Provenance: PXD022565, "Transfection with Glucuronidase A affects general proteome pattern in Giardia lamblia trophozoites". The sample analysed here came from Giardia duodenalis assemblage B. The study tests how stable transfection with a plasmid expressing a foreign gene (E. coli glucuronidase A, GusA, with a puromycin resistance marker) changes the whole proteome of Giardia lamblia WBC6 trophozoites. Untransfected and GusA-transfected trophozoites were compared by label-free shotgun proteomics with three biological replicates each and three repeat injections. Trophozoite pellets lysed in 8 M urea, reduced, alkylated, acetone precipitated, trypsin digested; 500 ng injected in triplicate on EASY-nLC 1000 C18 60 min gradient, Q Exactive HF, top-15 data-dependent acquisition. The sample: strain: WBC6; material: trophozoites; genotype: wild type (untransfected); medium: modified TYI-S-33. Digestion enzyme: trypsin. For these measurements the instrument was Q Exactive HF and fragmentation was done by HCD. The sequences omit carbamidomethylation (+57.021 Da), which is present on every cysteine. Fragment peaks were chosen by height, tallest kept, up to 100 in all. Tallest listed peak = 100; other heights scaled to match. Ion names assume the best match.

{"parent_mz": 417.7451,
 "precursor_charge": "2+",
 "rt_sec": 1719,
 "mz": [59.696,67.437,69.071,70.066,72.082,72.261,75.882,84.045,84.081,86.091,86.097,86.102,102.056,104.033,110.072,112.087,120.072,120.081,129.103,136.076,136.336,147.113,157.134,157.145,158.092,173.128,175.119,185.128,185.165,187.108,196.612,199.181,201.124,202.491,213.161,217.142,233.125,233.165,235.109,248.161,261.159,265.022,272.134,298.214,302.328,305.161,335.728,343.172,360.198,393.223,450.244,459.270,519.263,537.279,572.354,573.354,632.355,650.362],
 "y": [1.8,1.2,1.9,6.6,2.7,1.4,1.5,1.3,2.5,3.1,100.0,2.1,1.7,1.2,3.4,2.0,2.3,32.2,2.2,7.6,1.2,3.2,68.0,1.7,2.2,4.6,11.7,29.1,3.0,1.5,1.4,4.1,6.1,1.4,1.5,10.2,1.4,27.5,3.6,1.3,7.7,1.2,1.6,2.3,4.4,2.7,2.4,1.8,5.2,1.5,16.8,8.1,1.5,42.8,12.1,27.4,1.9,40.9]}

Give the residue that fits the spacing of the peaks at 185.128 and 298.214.
The gap equals 113.086 and corresponds to leucine or isoleucine (L/I), which has a residue mass of 113.084.

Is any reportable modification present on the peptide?
The answer is no.

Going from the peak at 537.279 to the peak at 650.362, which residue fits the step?
The step is 113.083; leucine or isoleucine (L/I) has residue mass 113.084 and matches it.

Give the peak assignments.
y1 +R 175.119
y3 +AF 393.223
y4 +G 450.244
y5 +S 537.279
y6 +I 650.362
b2 +AI 185.128
b3 +I 298.214
y1-NH3 158.092
y2-NH3 305.161
y5-H2O 519.263
y6-H2O 632.355
a2 157.134
int IS-CO 173.128
int IS 201.124
L/I immonium 86.097
R-NH3 immonium 112.087
F immonium 120.081

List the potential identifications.
AIISGAFR (confident)